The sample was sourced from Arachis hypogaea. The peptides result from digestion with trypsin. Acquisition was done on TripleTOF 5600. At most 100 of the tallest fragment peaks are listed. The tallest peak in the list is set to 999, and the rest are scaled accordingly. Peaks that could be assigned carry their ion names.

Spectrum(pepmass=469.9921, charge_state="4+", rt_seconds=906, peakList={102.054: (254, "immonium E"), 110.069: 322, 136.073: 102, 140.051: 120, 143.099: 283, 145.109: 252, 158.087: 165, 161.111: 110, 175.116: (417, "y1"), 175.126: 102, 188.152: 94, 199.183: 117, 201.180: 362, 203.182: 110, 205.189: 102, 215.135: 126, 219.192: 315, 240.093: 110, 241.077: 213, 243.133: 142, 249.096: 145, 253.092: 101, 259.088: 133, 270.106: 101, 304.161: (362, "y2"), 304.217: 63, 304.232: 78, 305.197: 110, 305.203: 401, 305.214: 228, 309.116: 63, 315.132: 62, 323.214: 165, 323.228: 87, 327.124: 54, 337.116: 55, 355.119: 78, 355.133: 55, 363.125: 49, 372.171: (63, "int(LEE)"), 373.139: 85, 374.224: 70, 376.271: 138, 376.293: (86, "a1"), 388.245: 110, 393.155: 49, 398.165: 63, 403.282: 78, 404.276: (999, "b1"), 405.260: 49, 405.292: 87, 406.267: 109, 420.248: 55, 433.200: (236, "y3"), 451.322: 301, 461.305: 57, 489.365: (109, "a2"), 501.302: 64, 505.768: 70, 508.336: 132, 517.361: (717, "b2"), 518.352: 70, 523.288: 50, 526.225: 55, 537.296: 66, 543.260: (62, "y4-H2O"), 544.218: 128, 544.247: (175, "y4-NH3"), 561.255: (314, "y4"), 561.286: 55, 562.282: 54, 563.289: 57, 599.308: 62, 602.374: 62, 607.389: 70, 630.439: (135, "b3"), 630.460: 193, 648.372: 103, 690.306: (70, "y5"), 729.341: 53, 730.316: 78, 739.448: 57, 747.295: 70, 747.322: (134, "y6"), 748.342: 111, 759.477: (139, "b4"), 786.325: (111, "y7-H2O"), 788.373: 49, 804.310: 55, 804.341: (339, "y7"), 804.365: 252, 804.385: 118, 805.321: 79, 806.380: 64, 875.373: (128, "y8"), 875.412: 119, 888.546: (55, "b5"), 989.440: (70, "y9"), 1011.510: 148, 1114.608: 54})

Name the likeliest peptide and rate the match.
* [+304.2054]-VLLEENAGGEQEER (confidence 0.99)

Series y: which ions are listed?
y1, y2, y3, y4, y5, y6, y7, y8 and y9.

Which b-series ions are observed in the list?
b1, b2, b3, b4 and b5.

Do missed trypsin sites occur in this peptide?
The peptide contains none.

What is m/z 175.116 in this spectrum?
mz=175.116; ion=y1; description=the last residue (R), charge 1+